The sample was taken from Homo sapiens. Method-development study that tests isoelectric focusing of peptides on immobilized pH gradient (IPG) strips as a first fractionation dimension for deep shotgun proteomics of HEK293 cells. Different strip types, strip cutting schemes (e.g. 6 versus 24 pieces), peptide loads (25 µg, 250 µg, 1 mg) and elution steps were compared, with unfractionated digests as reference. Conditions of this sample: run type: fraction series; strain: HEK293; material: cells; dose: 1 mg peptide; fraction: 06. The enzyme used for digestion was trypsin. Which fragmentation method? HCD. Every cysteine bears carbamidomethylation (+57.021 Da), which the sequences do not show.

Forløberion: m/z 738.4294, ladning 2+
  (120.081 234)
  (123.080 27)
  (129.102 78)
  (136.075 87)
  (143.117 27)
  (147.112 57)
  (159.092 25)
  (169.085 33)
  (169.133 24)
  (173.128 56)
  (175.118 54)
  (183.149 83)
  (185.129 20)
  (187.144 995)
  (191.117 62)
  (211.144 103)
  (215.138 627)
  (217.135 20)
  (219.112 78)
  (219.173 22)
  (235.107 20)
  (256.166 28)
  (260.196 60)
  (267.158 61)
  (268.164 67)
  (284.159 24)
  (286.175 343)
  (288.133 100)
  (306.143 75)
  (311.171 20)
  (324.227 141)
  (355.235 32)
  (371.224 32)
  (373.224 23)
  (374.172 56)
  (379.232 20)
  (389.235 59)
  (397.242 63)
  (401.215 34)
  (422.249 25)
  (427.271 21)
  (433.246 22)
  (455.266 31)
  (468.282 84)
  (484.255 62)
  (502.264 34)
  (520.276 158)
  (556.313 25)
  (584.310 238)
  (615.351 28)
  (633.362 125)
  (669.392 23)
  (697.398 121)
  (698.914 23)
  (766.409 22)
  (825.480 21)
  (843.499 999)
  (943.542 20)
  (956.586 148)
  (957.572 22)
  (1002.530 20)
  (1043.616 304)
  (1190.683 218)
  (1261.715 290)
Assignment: TLAFSIPILMQ(+0.98)LK [99%]
Modifications: deamidation on Q11
Theoretical neutral mass: 1474.8469 Da
Mass error: -1.8 ppm
Matched intensity: 85%
Protein: Probable ATP-dependent RNA helicase DDX52 (DDX52, Q9Y2R4)
Location: 216-228
Neutral mass: 1474.844 Da
Order not fixed by the main ion series: T1-L2, P7-I8
Explained peaks: 120.081 (Imm-F), 129.102 (y1-H2O), 147.112 (y1), 183.149 (int. IP-CO), 185.129 (int. LA), 187.144 (a2), 191.117 (int. AF-CO), 211.144 (int. IP), 215.138 (b2), 219.112 (int. AF), 235.107 (int. FS), 260.196 (y2), 268.164 (b3-H2O), 286.175 (b3), 288.133 (int. AFS-H2O), 306.143 (int. AFS), 324.227 (int. IPI), 374.172 (int. LMQ(+0.98)), 389.235 (y3), 422.249 (y7(2+)), 433.246 (b4), 455.266 (int. PILM), 502.264 (b5-H2O), 520.276 (b5), 584.310 (int. PILMQ(+0.98)), 615.351 (b6-H2O), 633.362 (b6), 697.398 (int. PILMQ(+0.98)L), 825.480 (b8-H2O), 843.499 (b8), 956.586 (b9), 1043.616 (y9), 1190.683 (y10), 1261.715 (y11)